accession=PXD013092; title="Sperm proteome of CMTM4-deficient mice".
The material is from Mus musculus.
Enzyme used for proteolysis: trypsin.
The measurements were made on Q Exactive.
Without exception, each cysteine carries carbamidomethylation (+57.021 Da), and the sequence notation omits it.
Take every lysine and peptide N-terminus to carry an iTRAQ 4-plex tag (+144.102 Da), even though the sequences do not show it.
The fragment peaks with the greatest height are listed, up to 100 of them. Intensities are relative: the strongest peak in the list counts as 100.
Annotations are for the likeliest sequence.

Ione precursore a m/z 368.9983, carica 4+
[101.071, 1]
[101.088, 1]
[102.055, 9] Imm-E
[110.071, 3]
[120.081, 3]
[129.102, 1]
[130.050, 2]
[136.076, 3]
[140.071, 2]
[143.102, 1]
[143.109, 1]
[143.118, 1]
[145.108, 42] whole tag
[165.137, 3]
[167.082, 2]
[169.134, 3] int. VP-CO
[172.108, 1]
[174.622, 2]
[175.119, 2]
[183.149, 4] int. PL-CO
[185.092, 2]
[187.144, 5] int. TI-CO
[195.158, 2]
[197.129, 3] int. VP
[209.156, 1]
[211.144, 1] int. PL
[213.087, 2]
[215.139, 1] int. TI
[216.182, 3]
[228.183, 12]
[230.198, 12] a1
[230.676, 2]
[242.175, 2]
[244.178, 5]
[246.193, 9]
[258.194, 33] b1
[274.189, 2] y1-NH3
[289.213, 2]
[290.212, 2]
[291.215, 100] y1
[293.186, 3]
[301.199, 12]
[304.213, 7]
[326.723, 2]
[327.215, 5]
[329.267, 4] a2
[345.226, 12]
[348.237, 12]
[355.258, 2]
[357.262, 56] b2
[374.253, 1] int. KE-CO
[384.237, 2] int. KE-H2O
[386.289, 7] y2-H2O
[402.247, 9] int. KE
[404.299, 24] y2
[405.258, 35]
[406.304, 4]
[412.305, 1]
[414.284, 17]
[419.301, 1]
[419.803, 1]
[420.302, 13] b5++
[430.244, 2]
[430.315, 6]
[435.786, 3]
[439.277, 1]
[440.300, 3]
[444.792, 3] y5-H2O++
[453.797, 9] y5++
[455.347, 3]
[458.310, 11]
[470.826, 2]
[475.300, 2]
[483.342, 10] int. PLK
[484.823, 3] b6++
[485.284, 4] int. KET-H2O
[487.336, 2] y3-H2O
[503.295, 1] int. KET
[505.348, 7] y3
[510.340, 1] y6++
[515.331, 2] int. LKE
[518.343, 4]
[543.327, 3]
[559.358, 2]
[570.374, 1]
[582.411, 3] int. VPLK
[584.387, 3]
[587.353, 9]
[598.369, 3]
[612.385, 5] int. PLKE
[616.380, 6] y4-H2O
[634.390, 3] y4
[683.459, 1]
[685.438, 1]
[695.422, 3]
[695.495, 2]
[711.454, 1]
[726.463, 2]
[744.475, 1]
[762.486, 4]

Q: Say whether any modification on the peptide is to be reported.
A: No, none.

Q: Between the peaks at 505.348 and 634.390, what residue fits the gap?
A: The gap equals 129.042 and corresponds to glutamate (E), which has a residue mass of 129.043.

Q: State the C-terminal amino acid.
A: That is lysine (K).

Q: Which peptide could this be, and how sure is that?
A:
1. LVPLKETIK [99%]

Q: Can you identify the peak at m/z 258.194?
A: You are looking at b1 at m/z 258.194, which corresponds to the first residue (L), charge 1+.